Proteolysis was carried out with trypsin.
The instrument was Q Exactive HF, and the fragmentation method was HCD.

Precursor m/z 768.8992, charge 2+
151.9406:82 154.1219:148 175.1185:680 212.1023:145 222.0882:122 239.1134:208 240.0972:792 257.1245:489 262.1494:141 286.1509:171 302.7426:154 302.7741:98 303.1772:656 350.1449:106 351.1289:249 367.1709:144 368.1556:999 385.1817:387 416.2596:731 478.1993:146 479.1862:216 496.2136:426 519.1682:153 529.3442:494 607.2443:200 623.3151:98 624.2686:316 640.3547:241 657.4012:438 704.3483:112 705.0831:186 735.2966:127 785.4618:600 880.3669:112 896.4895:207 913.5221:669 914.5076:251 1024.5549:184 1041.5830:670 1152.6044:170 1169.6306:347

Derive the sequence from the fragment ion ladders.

The precursor appears at m/z 768.8992 with charge 2+; its neutral mass is 1535.784 Da.

Stepping through the y ions from the C-terminus, beginning from water plus a proton (19.018):
y1 175.1185: +156.1007 = R
y2 303.1772: +128.0587 = Q
y3 416.2596: +113.0824 = L/I
y4 529.3442: +113.0846 = L/I
y5 657.4012: +128.0570 = Q
y6 785.4618: +128.0606 = Q
y7 913.5221: +128.0603 = Q
y8 1041.5830: +128.0609 = Q
y9 1169.6306: +128.0476 = Q
Final y -> MH+: 367.16 = a stretch that the mass alone does not identify

b-ion ladder, read starting at the N-terminus, from a single proton (1.007):
b ion 240.0972: +239.0899 = a stretch that the mass alone does not identify
b ion 368.1556: +128.0584 = Q
b ion 496.2136: +128.0580 = Q
b ion 624.2686: +128.0550 = Q

These steps get as far as {239.0899}QQQQQQLLQR, leaving the gaps open. L = Leu or Ile.

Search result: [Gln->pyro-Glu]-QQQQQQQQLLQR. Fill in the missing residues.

239.0899: [Gln->pyro-Glu]-QQ, 239.091 by calculation
The peptide's calculated mass is 1535.780 Da.

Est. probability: 0.99
Fragment matches: 368.16 -> b3, 240.10 -> b2, 416.26 -> y3, 175.12 -> y1, 1041.58 -> y8, 913.52 -> y7, 303.18 -> y2, 785.46 -> y6, 529.34 -> y4, 257.12 -> internal QQ, 657.40 -> y5, 496.21 -> b4, 385.18 -> internal QQQ, 1169.63 -> y9, 624.27 -> b5, 351.13 -> b3-NH3, 479.19 -> b4-NH3, 896.49 -> y7-NH3, 607.24 -> b5-NH3, 1024.55 -> y8-NH3, 286.15 -> y2-NH3, 1152.60 -> y9-NH3, 478.20 -> b4-H2O, 212.10 -> a2, 735.30 -> b6-NH3, 222.09 -> b2-H2O, 350.14 -> b3-H2O